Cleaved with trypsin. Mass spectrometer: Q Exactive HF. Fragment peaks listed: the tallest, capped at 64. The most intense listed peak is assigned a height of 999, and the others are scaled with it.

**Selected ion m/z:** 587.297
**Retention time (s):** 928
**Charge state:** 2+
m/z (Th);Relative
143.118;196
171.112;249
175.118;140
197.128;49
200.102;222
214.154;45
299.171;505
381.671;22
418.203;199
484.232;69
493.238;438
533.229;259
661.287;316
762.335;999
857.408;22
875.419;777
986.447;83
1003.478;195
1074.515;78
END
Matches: {"VAQLTQDNER": 0.99}
Elemental formula: C47H80N16O19 | Share of listed intensity explained: 97% | Bond coverage: 8 of 9 | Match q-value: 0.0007
Annotation:
143.118 a2
171.112 b2
175.118 y1
200.102 internal AQ
299.171 b3
381.671 y6^2
418.203 y3
493.238 y8-18^2
533.229 y4
661.287 y5
762.335 y6
857.408 y7-18
875.419 y7
986.447 y8-17
1003.478 y8
1074.515 y9